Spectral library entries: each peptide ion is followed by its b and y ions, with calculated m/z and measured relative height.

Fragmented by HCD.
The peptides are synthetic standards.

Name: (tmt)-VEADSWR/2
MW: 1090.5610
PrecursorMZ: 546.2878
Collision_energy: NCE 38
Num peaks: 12
175.119 679 y1
329.239 210 b1
361.198 70 y2
448.230 999 y3
458.281 200 b2
529.318 100 b3
563.257 20 y4
634.294 110 y5
644.345 649 b4
731.377 280 b5
763.337 100 y6
917.457 60 b6

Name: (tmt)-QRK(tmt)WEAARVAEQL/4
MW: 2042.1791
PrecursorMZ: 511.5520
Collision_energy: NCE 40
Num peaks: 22
132.102 460 y1
257.669 112 b2(2+)
291.201 45 b3(3+)
353.227 56 b4(3+)
358.229 67 b1
396.241 270 b5(3+)
419.920 56 b6(3+)
436.298 22 b3(2+)
443.599 135 b7(3+)
495.633 202 b8(3+)
514.330 146 b2
528.656 90 b9(3+)
529.337 67 b4(2+)
552.335 213 b10(3+)
562.660 45 y12(3+)
593.858 101 b5(2+)
595.349 999 b11(3+)
629.377 864 b6(2+)
638.035 359 b12(3+)
664.896 112 b7(2+)
857.484 123 y8
1172.606 34 y10

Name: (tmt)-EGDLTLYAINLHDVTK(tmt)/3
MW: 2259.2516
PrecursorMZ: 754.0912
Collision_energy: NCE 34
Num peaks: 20
376.276 555 y1
414.742 777 y5(2+)
477.323 444 y2
528.306 222 y7(2+)
531.261 222 b3
576.392 555 y3
691.419 999 y4
745.393 333 b5
785.427 111 b12(2+)
828.478 888 y5
842.941 333 b13(2+)
858.477 666 b6
892.475 111 b14(2+)
941.562 111 y6
1021.540 222 b7
1055.605 222 y7
1092.578 555 b8
1205.661 222 b9
1319.704 333 b10
1432.788 111 b11

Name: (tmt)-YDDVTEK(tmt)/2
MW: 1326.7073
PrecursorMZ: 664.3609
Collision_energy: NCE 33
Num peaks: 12
376.276 420 y1
393.234 210 b1
505.318 150 y2
508.260 490 b2
606.366 320 y3
623.287 999 b3
705.434 739 y4
722.356 190 b4
820.461 370 y5
823.404 100 b5
935.488 220 y6
952.446 190 b6

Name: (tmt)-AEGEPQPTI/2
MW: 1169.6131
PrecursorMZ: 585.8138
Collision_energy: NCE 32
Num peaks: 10
132.102 10 y1
233.150 120 y2
301.207 40 b1
330.202 589 y3
430.250 70 b2
487.271 50 b3
555.314 30 y5
616.314 759 b4
713.367 110 b5
841.425 999 b6

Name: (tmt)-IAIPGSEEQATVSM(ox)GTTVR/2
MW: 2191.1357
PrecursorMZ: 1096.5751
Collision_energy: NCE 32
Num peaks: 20
175.119 50 y1
343.254 240 b1
375.235 10 y3
414.291 689 b2
527.375 999 b3
533.304 20 y5
681.450 20 b5
767.372 30 y7
768.482 10 b6
833.391 60 y16(2+)
889.933 10 y17(2+)
897.524 30 b7
967.488 10 y9
1026.567 20 b8
1038.525 10 y10
1154.625 20 b9
1166.583 10 y11
1225.663 10 b10
1425.779 10 b12
1665.775 100 y16

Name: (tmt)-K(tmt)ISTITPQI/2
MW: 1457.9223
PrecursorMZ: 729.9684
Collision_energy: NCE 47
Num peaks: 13
132.102 50 y1
260.160 170 y2
357.213 270 y3
444.800 999 b4(2+)
458.261 10 y4
501.342 190 b5(2+)
551.865 80 b6(2+)
587.428 809 b1
700.512 220 b2
787.544 300 b3
888.592 290 b4
1001.676 70 b5
1102.724 20 b6

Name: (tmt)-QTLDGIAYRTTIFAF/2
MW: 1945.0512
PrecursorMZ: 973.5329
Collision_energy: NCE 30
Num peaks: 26
166.086 30 y1
237.123 40 y2
358.229 380 b1
384.192 30 y3
459.276 200 b2
572.361 120 b3
624.351 110 b9(2+)
674.875 30 b10(2+)
687.387 999 b4
699.371 30 y6
725.399 170 b11(2+)
744.409 70 b5
781.941 310 b12(2+)
855.472 599 y7
857.493 160 b6
890.993 579 b14(2+)
928.530 160 b7
1018.536 50 y8
1089.573 110 y9
1091.593 50 b8
1202.657 20 y10
1259.678 679 y11
1348.742 20 b10
1374.705 130 y12
1487.789 100 y13
1588.837 150 y14

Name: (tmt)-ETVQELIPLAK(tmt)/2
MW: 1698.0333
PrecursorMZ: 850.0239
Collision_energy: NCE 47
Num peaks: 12
359.213 999 b1
376.276 500 y1
447.313 420 y2
460.260 889 b2
559.329 529 b3
560.397 80 y3
657.450 549 y4
687.387 709 b4
770.534 40 y5
816.430 809 b5
929.514 170 b6
1042.598 20 b7

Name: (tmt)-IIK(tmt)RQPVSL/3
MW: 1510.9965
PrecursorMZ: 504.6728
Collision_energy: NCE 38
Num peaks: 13
132.102 318 y1
219.134 590 y2
343.254 454 b1
407.302 545 b3(2+)
415.255 136 y4
456.338 136 b2
485.352 999 b4(2+)
528.840 136 y7(2+)
549.382 91 b5(2+)
585.382 363 y8(2+)
597.908 91 b6(2+)
647.442 136 b7(2+)
699.415 45 y6